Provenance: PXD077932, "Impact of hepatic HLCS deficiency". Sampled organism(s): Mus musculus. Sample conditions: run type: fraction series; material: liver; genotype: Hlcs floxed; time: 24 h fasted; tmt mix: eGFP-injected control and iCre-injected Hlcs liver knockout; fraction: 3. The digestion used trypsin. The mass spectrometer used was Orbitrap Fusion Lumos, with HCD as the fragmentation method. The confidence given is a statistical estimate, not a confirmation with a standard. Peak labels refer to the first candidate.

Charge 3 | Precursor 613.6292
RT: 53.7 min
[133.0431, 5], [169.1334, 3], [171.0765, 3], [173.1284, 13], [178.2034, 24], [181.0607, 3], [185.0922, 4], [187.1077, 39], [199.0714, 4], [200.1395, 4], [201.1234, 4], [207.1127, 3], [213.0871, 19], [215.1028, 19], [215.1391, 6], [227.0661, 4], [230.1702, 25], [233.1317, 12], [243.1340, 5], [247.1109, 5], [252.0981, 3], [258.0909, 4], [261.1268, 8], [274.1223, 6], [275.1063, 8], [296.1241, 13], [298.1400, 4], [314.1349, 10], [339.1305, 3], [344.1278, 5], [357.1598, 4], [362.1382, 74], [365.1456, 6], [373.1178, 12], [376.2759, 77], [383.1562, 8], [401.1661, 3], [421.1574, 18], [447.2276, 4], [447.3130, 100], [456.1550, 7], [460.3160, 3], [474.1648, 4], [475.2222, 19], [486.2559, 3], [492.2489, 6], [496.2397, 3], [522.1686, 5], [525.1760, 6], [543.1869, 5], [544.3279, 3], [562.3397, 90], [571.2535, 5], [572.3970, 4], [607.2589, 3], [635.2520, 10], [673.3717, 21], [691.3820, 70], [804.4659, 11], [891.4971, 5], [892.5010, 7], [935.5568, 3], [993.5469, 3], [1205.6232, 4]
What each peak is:
- y1, 376.2759
- y2, 447.3130
- y3, 562.3397
- y4, 691.3820
- y5, 804.4659
- y6, 891.4971
- b2, 215.1028
- b3, 362.1382
- b4, 475.2222
- b5, 635.2520
- y3-H2O, 544.3279
- y4-H2O, 673.3717
- b3-CH4SO, 298.1400
- b3-H2O, 344.1278
- b5-CH4SO, 571.2535
- a2, 187.1077
- a4, 447.2276
- a5, 607.2589
- int(SL-CO), 173.1284
- int(PD-CO), 185.0922
- int(SL), 201.1234
- int(PD), 213.0871
- int(LE-CO), 215.1391
- int(M[Oxidation]I-CO), 233.1317
- int(LE), 243.1340
- int(VM[Oxidation]), 247.1109
- int(C[Carbamidomethyl]P), 258.0909
- int(M[Oxidation]I), 261.1268
- int(IC[Carbamidomethyl]), 274.1223
- int(PDT-H2O), 296.1241
- int(PDT), 314.1349
- int(C[Carbamidomethyl]PD), 373.1178
- int(PDTS), 401.1661
- int(M[Oxidation]IC[Carbamidomethyl]), 421.1574
- int(C[Carbamidomethyl]PDT), 474.1648
- C(cam) immonium, 133.0431
- whole tag, 230.1702
Best hit: DVM[Oxidation]IC[Carbamidomethyl]PDTSLEDAK[TMT6plex] - 99%
Molecular formula: C73[13C]4H128N17[15N]O29S2; Explained intensity: 84%; From protein: Parkinson disease protein 7 homolog (Park7, Q99LX0); Neutral mass: 1837.866 Da